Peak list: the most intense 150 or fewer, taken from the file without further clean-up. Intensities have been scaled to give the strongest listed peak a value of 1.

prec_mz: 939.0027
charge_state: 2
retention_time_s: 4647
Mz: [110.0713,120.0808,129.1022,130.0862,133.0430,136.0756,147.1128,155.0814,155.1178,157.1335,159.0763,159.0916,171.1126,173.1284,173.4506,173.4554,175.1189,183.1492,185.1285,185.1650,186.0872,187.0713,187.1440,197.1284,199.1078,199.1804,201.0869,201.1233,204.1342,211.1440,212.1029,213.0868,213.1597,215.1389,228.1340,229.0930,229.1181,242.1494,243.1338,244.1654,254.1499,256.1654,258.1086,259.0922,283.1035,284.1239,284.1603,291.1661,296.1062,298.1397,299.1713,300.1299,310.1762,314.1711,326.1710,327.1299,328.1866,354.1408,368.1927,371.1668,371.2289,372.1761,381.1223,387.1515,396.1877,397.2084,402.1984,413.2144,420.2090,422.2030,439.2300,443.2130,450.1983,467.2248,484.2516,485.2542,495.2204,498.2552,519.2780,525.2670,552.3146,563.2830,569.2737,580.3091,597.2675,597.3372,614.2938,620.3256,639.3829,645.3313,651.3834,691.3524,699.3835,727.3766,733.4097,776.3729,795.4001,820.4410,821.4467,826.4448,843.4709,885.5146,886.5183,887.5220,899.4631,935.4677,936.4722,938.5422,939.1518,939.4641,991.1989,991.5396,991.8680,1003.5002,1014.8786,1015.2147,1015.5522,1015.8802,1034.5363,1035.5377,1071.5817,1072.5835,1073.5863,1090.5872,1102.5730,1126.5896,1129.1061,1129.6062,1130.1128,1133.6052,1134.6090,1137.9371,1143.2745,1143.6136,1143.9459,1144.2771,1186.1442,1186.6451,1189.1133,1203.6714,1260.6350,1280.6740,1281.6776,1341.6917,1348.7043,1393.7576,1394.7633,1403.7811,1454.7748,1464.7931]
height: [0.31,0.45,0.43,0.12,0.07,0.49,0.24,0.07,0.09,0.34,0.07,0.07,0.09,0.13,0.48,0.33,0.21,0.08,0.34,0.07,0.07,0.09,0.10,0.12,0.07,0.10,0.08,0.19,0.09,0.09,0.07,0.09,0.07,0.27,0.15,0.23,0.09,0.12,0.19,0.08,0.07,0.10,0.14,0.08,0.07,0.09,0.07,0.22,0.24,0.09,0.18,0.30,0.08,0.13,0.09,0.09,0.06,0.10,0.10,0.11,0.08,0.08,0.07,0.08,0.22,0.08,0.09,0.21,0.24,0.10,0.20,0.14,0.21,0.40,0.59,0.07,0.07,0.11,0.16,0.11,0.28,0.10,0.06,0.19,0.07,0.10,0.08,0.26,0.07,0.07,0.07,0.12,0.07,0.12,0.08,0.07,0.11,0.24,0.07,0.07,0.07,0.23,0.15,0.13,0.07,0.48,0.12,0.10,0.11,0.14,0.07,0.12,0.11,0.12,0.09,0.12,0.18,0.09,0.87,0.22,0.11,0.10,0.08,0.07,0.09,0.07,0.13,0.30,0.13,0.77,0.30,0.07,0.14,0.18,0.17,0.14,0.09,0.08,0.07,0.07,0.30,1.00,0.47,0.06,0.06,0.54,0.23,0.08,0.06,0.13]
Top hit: ALNNALFVVDSLTVESGK [0.99]
Chemical formula: C83H137N21O28
Share of listed intensity explained: 51%
Cleavages seen: 16 of 17
Measured neutral mass: 1875.991 Da
Ions assigned: imm F 120.0808; y1-18 129.1022; y1-17 130.0862; y1 147.1128; a2 157.1335; internal-SL-28 173.1284; b2 185.1285; internal-NA 186.0872; internal-LT-28 187.1440; internal-LT-18 197.1284; internal-SL 201.1233; y2 204.1342; internal-LT 215.1389; internal-LN 228.1340; internal-NN 229.0930; internal-VE 229.1181; y3 291.1661; b3 299.1713; internal-NNA 300.1299; internal-VVD 314.1711; b4-17 396.1877; y4-18 402.1984; b4 413.2144; y4 420.2090; b5-17 467.2248; b5 484.2516; b5 13C 485.2542; y5 519.2780; b6-17 580.3091; b6 597.3372; y6 620.3256; b7-17 727.3766; y7 733.4097; y8 820.4410; y8 13C 821.4467; b8-17 826.4448; b8 843.4709; y9 935.4677; y9 13C 936.4722; y10 1034.5363; y10 13C 1035.5377; b11-18 1126.5896; y11 1133.6052; y11 13C 1134.6090; y12 1280.6740; y12 13C 1281.6776; y13 1393.7576; y13 13C 1394.7633; y14 1464.7931

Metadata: The study covers Sulfurospirillum multivorans and Sulfurospirillum cavolei NBRC 109482. Experimental condition: material: cells; extract: crude extract, short SDS gel cleanup. Protein digestion was performed with trypsin. Recorded with HCD fragmentation (instrument: Orbitrap Fusion).